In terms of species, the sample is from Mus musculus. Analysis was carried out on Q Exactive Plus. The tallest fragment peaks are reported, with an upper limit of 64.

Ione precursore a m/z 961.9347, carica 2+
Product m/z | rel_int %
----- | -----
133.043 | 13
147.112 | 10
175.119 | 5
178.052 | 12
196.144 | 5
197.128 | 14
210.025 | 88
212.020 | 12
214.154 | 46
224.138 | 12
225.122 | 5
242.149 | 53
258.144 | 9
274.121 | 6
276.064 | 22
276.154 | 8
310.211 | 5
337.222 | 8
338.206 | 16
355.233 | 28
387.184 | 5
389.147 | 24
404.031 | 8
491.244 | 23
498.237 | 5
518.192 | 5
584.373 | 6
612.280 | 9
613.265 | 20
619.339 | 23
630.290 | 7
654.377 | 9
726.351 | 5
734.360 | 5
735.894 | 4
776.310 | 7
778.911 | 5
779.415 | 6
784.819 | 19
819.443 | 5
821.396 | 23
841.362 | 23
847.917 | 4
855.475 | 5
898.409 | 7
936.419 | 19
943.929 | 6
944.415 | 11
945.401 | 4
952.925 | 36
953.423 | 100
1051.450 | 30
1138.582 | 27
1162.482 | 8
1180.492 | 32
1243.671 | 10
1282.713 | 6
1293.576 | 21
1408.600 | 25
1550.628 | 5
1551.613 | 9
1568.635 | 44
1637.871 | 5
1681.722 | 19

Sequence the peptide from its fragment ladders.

The 2+ precursor ion, m/z 961.9347, has neutral mass 1921.855 Da.

Beginning at water plus a proton (19.018), read the y ions from the C-terminus:
y1 147.112: +128.094 = K
y2 276.154: +129.042 = E
y4 491.244: +215.090 = a gap (could be N + T, or Q + S, in either order)
y5 619.339: +128.095 = K
y6 734.360: +115.021 = D
y7 821.396: +87.036 = S
y8 936.419: +115.023 = D
y9 1051.450: +115.031 = D
y10 1180.492: +129.042 = E
y11 1293.576: +113.084 = L/I
y12 1408.600: +115.024 = D
y13 1568.635: +160.035 = C(+57.02)
y14 1681.722: +113.087 = L/I
The last y ion falls 241.14 short of MH+, which corresponds to a gap (could be L/I + Q, in either order)

Take a proton (1.007) as the start and read the b series from the N-terminus:
b2 242.149: +241.142 = a gap (could be L/I + Q, in either order)
b3 355.233: +113.084 = L/I
b5 630.290: +275.057 = a gap (could be C(+57.02) + D, in either order)

Reading, N- to C-terminus: (241.142 Da)LC[Carbamidomethyl]DLEDDSDK(215.090 Da)EK (unresolved stretches are given as masses). L stands for leucine or isoleucine, which have the same mass.

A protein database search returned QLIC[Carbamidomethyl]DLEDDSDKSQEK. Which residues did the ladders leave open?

The gap of 241.142 is QL, calculated 241.143.
The gap of 215.090 is SQ, calculated 215.091.
Total: 1921.858 Da calculated, 1921.855 Da from the precursor.

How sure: 0.99
Fragment ions:
133.043,imm(C(cam))
147.112,y(1)
214.154,a(2)
224.138,b(2)-H2O
225.122,b(2)-NH3
242.149,b(2)
258.144,y(2)-H2O
274.121,int. IC[Carbamidomethyl]
276.064,int. C[Carbamidomethyl]D
276.154,y(2)
337.222,b(3)-H2O
338.206,b(3)-NH3
355.233,b(3)
387.184,y(3)-NH3
389.147,int. IC[Carbamidomethyl]D
491.244,y(4)
498.237,b(4)-NH3
518.192,int. C[Carbamidomethyl]DLE
612.280,b(5)-H2O
613.265,b(5)-NH3
619.339,y(5)
630.290,b(5)
726.351,b(6)-NH3
734.360,y(6)
776.310,y(13)-NH3^2
784.819,y(13)^2
821.396,y(7)
841.362,y(14)^2
936.419,y(8)
952.925,precursor-H2O^2
953.423,precursor-NH3^2
1051.450,y(9)
1162.482,y(10)-H2O
1180.492,y(10)
1293.576,y(11)
1408.600,y(12)
1550.628,y(13)-H2O
1551.613,y(13)-NH3
1568.635,y(13)
1681.722,y(14)